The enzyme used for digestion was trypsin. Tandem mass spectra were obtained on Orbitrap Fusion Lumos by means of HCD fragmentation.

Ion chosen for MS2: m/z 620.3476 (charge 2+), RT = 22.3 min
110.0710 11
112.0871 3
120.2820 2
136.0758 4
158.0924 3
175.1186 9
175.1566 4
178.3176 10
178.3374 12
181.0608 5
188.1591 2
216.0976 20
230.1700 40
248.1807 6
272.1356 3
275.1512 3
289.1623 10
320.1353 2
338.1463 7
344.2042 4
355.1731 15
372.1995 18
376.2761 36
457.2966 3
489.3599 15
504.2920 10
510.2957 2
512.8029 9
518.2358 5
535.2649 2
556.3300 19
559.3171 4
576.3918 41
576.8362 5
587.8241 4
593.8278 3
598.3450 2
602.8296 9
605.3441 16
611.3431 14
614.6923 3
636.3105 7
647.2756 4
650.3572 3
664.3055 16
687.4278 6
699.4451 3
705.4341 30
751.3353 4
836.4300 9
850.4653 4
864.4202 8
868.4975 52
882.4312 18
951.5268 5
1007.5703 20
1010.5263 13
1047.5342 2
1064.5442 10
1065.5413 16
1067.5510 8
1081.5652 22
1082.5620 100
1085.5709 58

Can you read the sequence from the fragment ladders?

Precursor: m/z 620.3476; charge: 2+; neutral mass: 1238.681 Da.

y-ion ladder, read starting at the C-terminus, from H2O plus a proton (19.018):
y1 376.2761: +357.2583 = K(+229.16)
y2 489.3599: +113.0838 = L/I
y3 576.3918: +87.0319 = S
y4 705.4341: +129.0423 = E
y5 868.4975: +163.0634 = Y
Interval from the last y ion to the full peptide (MH+): 371.19 = residues left unassigned

Reading the b ions from the N-terminus, with a proton (1.007) as the start:
b2 216.0976: +215.0903 = maybe N + T, or Q + S; order not shown
b3 372.1995: +156.1019 = R
b4 535.2649: +163.0654 = Y
b5 664.3055: +129.0406 = E
b6 751.3353: +87.0298 = S
b7 864.4202: +113.0849 = L/I
Subtracting water and the last b ion from MH+: 357.26 = K(+229.16)

Putting the steps together: (215.0903 Da)RYESLK[TMT6plex]. This is not a full sequence. Leu and Ile weigh the same, so both are written L.

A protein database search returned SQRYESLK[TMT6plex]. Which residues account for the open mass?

SQ weighs 215.091, for the gap of 215.0903.
Whole peptide: calculated 1238.682 Da, measured 1238.681.

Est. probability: 99%
Labelled peaks: 112.0871 = imm(R-NH3), 136.0758 = imm(Y), 216.0976 = b2+, 230.1700 = cleaved tag, 344.2042 = a3+, 355.1731 = b3-NH3+, 372.1995 = b3+, 376.2761 = y1+, 489.3599 = y2+, 504.2920 = y6-NH3++, 512.8029 = y6++, 518.2358 = b4-NH3+, 535.2649 = b4+, 576.3918 = y3+, 576.8362 = y7++, 611.3431 = precursor-H2O++, 636.3105 = a5+, 647.2756 = b5-NH3+, 664.3055 = b5+, 687.4278 = y4-H2O+, 705.4341 = y4+, 751.3353 = b6+, 836.4300 = a7+, 864.4202 = b7+, 868.4975 = y5+, 1007.5703 = y6-NH3+